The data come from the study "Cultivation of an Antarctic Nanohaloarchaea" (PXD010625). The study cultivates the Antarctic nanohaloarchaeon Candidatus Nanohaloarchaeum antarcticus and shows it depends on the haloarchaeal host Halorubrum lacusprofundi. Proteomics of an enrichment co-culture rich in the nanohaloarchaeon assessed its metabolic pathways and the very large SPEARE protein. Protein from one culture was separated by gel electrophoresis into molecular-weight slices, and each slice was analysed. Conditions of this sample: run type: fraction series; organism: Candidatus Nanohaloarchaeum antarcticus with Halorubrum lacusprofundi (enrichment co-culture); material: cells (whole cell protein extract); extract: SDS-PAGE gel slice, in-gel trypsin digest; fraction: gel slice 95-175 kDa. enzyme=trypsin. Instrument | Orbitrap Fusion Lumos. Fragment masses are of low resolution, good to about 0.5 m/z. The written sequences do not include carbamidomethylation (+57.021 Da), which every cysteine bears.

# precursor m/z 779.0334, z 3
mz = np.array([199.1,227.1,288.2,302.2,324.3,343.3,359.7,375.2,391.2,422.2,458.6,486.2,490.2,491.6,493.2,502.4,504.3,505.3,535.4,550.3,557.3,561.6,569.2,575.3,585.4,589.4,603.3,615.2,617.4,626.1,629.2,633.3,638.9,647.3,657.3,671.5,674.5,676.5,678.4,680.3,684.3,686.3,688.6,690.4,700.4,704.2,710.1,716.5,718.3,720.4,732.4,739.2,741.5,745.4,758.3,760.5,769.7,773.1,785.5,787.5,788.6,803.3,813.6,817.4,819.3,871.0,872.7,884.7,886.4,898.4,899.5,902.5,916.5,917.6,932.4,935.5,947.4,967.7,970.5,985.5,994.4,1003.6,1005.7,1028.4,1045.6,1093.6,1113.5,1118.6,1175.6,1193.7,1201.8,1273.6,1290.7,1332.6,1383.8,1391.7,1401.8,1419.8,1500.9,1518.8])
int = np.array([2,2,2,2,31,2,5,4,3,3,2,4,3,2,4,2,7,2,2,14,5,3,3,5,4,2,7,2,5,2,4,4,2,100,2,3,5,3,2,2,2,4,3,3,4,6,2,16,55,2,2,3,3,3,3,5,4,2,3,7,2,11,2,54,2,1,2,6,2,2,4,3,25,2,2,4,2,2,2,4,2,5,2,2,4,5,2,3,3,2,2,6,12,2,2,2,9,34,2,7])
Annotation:
422.2  y3 +SCR
493.2  y4 +A
550.3  y5 +G
647.3  y6 +P
324.3  y6^2
718.3  y7 +A
359.7  y7^2
817.4  y8 +V
1045.6  y10 +EV
1332.6  y13 +DGD
227.1  b2 +IL
617.4  b5 +FDQ
716.5  b6 +V
787.5  b7 +A
1003.6  b9 +ES
1118.6  b10 +D
1175.6  b11 +G
1290.7  b12 +D
1518.8  b14 +EV
700.4  y7-18
985.5  b9-18
199.1  a2
916.5  y9 or b8
1401.8  b13-18 or y14-18
1419.8  y14 or b13
788.6  b7 M+1
Interpretation: ILFDQVAESDGDEVVAPGASCR
Reliability: secure
Mods: only the fixed ones
Molecular formula: C98H155N27O37S
Monoisotopic mass: 2334.0798 Da
Share of listed intensity explained: 65%
Bond coverage: 14 of 21
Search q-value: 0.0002